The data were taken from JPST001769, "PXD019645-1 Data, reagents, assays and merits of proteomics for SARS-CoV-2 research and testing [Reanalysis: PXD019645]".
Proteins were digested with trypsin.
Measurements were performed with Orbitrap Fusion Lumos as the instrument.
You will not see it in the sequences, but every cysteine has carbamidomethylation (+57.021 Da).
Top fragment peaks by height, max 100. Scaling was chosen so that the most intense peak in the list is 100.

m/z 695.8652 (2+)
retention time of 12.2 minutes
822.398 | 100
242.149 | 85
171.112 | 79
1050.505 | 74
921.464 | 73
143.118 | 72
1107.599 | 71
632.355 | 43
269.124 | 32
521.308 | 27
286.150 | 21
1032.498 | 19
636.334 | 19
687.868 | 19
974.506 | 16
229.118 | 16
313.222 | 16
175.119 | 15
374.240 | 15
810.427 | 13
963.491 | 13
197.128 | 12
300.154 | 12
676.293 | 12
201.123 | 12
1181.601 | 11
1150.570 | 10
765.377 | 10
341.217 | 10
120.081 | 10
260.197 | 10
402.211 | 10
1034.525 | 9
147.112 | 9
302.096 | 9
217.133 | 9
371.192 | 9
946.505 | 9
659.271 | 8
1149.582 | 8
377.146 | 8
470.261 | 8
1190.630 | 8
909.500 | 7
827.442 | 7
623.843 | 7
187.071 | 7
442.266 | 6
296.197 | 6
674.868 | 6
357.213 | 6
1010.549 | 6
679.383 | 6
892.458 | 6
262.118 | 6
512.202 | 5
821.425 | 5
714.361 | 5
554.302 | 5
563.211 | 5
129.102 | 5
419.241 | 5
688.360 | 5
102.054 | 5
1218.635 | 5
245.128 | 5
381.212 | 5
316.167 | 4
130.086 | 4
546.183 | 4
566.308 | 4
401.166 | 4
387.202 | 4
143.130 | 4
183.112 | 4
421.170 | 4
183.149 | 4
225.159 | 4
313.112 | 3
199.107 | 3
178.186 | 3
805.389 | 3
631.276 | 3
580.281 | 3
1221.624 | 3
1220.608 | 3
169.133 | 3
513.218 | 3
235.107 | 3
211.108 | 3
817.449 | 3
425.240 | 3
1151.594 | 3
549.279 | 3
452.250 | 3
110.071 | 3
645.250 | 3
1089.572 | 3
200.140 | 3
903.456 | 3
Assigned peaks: 822.398 = y7+, 242.149 = b3+, 171.112 = b2+, 1050.505 = y9+, 921.464 = y8+, 143.118 = a2+, 521.308 = y4+, 1032.498 = y9-H2O+, 636.334 = y5+, 229.118 = int. VE, 313.222 = a4+, 374.240 = y3+, 300.154 = int. AVE, 201.123 = int. VE-CO, 765.377 = y6+, 341.217 = b4+, 120.081 = F immonium, 260.197 = y2+, 147.112 = y1+, 302.096 = int. GED, 1149.582 = y10+, 377.146 = int. DFN, 470.261 = b5+, 187.071 = int. GE, 442.266 = a5+, 357.213 = y3-NH3+, 262.118 = int. FN, 129.102 = y1-H2O+, 102.054 = E immonium, 130.086 = y1-NH3+, 401.166 = int. VGED, 1220.608 = y11+, 211.108 = int. VE-H2O, 452.250 = b5-H2O+, 903.456 = y8-H2O+
Possible identities:
1. GLAVEVGEDFNIK | 99%
Molecular formula: C62H99N15O21; Matched intensity: 58%; Bonds covered: 11 of 12; Order taken from the database: G1-L2